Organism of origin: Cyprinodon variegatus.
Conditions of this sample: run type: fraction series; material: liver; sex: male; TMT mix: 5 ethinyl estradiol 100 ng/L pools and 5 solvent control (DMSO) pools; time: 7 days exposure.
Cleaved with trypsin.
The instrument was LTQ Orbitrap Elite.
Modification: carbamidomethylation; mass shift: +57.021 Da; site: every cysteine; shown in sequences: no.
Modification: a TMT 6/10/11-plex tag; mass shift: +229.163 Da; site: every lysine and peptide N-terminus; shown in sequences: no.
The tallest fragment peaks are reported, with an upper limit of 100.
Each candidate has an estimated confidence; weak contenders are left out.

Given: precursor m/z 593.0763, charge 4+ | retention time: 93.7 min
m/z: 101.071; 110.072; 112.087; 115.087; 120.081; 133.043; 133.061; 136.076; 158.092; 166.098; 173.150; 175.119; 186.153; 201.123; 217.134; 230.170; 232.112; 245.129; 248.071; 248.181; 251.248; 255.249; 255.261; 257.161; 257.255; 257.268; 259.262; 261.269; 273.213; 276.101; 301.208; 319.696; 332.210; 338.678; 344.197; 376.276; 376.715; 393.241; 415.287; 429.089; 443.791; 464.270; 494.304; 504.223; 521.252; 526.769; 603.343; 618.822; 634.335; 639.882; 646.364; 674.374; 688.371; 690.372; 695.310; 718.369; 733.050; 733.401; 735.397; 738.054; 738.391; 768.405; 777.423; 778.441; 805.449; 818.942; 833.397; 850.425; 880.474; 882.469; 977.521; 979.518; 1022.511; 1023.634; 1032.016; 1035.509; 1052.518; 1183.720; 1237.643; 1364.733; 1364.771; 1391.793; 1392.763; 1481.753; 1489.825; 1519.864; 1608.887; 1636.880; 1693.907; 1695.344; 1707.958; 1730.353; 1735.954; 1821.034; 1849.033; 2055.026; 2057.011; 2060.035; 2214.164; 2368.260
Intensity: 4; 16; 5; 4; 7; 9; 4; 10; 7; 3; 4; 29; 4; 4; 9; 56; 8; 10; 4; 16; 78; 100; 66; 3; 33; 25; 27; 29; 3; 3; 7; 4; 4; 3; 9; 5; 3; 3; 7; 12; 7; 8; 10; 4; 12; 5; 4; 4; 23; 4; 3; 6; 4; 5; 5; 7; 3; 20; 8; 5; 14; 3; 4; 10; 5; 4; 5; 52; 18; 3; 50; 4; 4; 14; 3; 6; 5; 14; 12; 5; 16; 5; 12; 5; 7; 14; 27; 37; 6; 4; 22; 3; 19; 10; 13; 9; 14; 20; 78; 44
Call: AYRDDQGKPFVLSCVR
Probability: 99%
Modified residues: only the fixed ones | Chemical formula: C99[13C]8H171N27[15N]2O29S | Precursor mass error: +1.4 ppm | Bond coverage: 12 of 15 | Species: Cyprinodon variegatus | Neutral mass: 2368.276 Da | Specificity: one end was not made by the enzyme
Marked peaks:
y1	175.119
y4	521.252
y5	634.335
y6	733.401
y7	880.474
y8	977.521
y10	1391.793
y11	1519.864
y15+++	690.372
b1	301.208
b2	464.270
b4	735.397
b5	850.425
b7	1035.509
b8	1392.763
b9	1489.825
b10	1636.880
b10++	818.942
b11	1735.954
b12	1849.033
y1-NH3	158.092
y2-NH3	257.161
y4-NH3	504.223
b3-NH3	603.343
b4-NH3	718.369
b5-NH3	833.397
b8-NH3++	688.371
a1	273.213
a8	1364.771
a10	1608.887
a11	1707.958
a12	1821.034
internal PFV	344.197
imm Q	101.071
imm R-NH3	112.087
imm F	120.081
imm C(cam)	133.043
imm Y	136.076
intact tag	230.170